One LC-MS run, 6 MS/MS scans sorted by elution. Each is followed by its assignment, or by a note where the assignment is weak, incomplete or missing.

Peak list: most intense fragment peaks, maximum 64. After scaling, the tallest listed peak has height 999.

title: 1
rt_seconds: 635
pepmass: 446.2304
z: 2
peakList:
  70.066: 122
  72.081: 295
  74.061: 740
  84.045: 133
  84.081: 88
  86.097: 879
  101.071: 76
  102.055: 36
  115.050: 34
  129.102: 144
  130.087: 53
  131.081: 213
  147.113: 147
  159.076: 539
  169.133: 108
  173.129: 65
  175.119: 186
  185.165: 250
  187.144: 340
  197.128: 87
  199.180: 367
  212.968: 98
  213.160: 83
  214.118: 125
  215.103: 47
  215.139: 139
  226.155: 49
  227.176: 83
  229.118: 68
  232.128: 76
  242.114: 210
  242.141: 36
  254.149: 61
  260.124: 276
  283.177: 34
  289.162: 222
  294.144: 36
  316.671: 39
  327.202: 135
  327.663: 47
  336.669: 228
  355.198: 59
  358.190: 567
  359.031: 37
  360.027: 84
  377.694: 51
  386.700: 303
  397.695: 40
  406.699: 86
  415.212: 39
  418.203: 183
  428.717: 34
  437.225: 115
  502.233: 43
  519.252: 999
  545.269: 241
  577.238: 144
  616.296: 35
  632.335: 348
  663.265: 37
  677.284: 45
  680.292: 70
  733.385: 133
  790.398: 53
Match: TGTLTT[Formyl]NR (probable, 85%)
Monoisotopic mass: 890.4458 Da
Precursor mass error: +0.5 ppm
Intensity explained: 62%
Neutral mass: 890.446 Da
Peak annotations:
m/z 74.061: a1
m/z 86.097: immonium L/I
m/z 131.081: a2
m/z 159.076: b2
m/z 175.119: y1
m/z 187.144: internal-TL-CO
m/z 197.128: internal-TL-H2O
m/z 215.139: internal-TL
m/z 232.128: a3
m/z 242.114: b3-H2O
m/z 260.124: b3
m/z 289.162: y2
m/z 316.671: y5(2+)
m/z 355.198: b4-H2O
m/z 358.190: y6-H2O(2+)
m/z 386.700: y7-H2O(2+)
m/z 418.203: y3
m/z 437.225: precursor-H2O(2+)
m/z 519.252: y4
m/z 632.335: y5
m/z 733.385: y6
m/z 790.398: y7

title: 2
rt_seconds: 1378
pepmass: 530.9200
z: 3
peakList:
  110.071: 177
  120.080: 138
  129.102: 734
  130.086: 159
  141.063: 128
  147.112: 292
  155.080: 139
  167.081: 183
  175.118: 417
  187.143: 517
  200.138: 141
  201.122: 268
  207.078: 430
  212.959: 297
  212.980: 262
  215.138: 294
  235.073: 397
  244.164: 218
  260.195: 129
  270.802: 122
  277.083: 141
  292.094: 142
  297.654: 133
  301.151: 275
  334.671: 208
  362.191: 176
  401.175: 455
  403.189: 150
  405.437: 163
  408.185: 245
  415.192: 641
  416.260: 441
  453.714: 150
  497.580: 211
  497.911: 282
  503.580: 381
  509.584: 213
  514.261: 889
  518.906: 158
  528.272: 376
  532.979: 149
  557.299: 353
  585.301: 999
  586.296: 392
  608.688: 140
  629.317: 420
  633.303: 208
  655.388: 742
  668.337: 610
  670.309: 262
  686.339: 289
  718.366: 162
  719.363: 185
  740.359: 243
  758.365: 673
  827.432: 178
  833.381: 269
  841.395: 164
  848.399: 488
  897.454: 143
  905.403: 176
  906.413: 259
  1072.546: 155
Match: RDEIATM[Oxidation]ETINN[Ammonia-loss]GK (uncertain, 50%); else RDEIATM[Oxidation]ETIN[Ammonia-loss]NGK (outside chance, 20%)
The doubt is over which residue is modified.
Neutral mass: 1589.738 Da
Peak annotations (first sequence):
m/z 129.102: y1-H2O
m/z 130.086: y1-NH3
m/z 147.112: y1
m/z 301.151: y3
m/z 334.671: b6-H2O(2+)
m/z 401.175: b3
m/z 408.185: b7-H2O(2+)
m/z 415.192: y4
m/z 509.584: precursor-CH4SO(3+)
m/z 514.261: b4
m/z 528.272: y5
m/z 557.299: a5
m/z 585.301: b5
m/z 629.317: y6
m/z 668.337: b6-H2O
m/z 686.339: b6
m/z 740.359: y7-H2O
m/z 758.365: y7
m/z 833.381: b7
m/z 905.403: y8

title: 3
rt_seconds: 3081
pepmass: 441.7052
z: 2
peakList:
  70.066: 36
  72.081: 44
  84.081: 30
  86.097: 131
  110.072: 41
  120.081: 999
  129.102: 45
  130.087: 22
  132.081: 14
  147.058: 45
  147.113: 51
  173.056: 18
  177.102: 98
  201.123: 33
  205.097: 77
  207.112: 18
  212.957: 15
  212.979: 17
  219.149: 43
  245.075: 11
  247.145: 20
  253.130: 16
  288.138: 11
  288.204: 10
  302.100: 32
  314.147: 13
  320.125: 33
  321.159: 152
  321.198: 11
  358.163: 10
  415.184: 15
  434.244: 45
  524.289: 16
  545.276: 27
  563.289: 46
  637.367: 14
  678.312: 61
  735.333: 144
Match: FGDELC[Propionamide]K (secure, 99%)
Monoisotopic mass: 881.3953 Da
Precursor mass error: +0.6 ppm
Intensity explained: 84%
Neutral mass: 881.396 Da
Specificity: one end was not made by the enzyme
Peak annotations:
m/z 84.081: immonium K-NH3
m/z 86.097: immonium L/I
m/z 120.081: immonium F
m/z 129.102: y1-H2O
m/z 130.087: y1-NH3
m/z 147.113: y1
m/z 173.056: internal-GD
m/z 177.102: a2
m/z 205.097: b2
m/z 245.075: internal-DE
m/z 288.138: internal-LC[Propionamide]
m/z 302.100: internal-GDE
m/z 320.125: b3
m/z 321.159: y2
m/z 358.163: internal-DEL
m/z 415.184: internal-GDEL
m/z 434.244: y3
m/z 545.276: y4-H2O
m/z 563.289: y4
m/z 678.312: y5
m/z 735.333: y6

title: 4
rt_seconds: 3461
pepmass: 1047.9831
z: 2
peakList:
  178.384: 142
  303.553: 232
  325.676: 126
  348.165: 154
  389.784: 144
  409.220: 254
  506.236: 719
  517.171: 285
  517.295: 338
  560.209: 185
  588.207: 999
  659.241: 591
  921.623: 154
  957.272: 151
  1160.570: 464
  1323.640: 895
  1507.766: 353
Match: HIDC[Trioxidation]AAIYGNETEIGEALK (uncertain, 40%)
Neutral mass: 2093.952 Da
Peak annotations:
m/z 348.165: b3-H2O
m/z 517.171: b4
m/z 517.295: y5
m/z 560.209: a5
m/z 588.207: b5
m/z 659.241: b6
m/z 1160.570: y11
m/z 1323.640: y12
m/z 1507.766: y14

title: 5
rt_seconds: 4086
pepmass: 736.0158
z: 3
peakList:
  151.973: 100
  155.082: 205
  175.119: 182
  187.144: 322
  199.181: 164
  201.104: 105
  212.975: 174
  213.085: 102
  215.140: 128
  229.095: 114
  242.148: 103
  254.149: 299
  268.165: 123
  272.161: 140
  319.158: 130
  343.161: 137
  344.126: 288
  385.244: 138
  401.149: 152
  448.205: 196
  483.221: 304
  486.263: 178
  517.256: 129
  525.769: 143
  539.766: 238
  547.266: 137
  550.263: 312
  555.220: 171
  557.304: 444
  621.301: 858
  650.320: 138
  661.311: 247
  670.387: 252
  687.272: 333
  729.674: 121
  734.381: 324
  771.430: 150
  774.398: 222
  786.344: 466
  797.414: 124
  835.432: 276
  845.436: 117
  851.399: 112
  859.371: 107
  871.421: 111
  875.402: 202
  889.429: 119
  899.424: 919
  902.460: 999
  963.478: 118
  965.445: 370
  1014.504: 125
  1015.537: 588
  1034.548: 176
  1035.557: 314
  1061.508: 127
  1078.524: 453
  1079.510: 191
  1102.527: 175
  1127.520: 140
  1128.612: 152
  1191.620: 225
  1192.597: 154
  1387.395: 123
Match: DFTDHAVLPMDGATLAEVM[Oxidation]R as its M+1 isotope (secure, 99%)
Monoisotopic mass: 2204.0242 Da
Intensity explained: 43%
Neutral mass: 2205.026 Da (M+1 peak)
Peak annotations:
m/z 175.119: y1
m/z 344.126: internal-PMD
m/z 401.149: internal-PMDG
m/z 486.263: y4-CH4SO
m/z 539.766: y10(2+)
m/z 550.263: y4
m/z 557.304: y5-CH4SO
m/z 621.301: y5
m/z 670.387: y6-CH4SO
m/z 687.272: b6
m/z 729.674: precursor-H2O(3+)
m/z 734.381: y6
m/z 771.430: y7-CH4SO
m/z 786.344: b7
m/z 835.432: y7
m/z 889.429: y8-NH3
m/z 899.424: b8
m/z 963.478: y9
m/z 1061.508: y10-NH3
m/z 1078.524: y10
m/z 1127.520: b10

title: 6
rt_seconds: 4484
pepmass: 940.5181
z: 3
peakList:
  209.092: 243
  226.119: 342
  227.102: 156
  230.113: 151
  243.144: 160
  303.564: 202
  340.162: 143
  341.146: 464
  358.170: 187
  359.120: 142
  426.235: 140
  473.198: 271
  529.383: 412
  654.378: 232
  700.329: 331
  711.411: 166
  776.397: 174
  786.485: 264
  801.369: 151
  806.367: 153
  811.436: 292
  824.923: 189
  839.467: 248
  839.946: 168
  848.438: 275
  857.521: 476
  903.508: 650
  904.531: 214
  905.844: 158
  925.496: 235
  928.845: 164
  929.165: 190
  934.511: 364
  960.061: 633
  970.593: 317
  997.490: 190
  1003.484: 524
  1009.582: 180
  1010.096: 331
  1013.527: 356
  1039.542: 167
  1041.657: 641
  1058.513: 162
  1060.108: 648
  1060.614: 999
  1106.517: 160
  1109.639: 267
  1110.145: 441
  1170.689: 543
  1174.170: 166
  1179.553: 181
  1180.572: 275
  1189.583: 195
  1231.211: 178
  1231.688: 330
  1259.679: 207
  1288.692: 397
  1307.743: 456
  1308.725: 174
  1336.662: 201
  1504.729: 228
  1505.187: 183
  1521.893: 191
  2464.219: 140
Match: NKDDQVTVIGAGVTLHEALAAADLLKR as its M+1 isotope (secure, 99%)
Monoisotopic mass: 2817.5349 Da
Intensity explained: 61%
Neutral mass: 2818.532 Da (M+1 peak)
Peak annotations:
m/z 226.119: b2-NH3
m/z 243.144: b2
m/z 340.162: b3-H2O
m/z 341.146: b3-NH3
m/z 358.170: b3
m/z 359.120: internal-DDQ
m/z 473.198: b4
m/z 529.383: y4
m/z 654.378: y12(2+)
m/z 700.329: b6
m/z 786.485: y7
m/z 801.369: b7
m/z 824.923: b16(2+)
m/z 857.521: y8
m/z 903.508: y18(2+)
m/z 934.511: precursor-NH3(3+)
m/z 960.061: y19(2+)
m/z 970.593: y9
m/z 1009.582: y20(2+)
m/z 1013.527: b9
m/z 1041.657: y10
m/z 1060.108: y21(2+)
m/z 1060.614: y21(2+) 13C
m/z 1109.639: y22(2+)
m/z 1110.145: y22(2+) 13C
m/z 1170.689: y11
m/z 1231.211: y24(2+)
m/z 1288.692: y25(2+)
m/z 1307.743: y12
m/z 1521.893: y14

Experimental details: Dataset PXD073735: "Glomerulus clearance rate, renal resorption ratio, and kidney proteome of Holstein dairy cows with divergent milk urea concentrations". Species of origin: Bos taurus. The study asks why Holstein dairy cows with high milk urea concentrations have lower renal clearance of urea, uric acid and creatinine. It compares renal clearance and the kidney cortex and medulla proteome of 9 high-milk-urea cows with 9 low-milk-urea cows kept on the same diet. Sample conditions: strain: German Holstein; material: kidney cortex and medulla; medium: total mixed ration, 15% crude protein. Proteins were proteolysed with trypsin. Analysis was carried out on Q Exactive HF.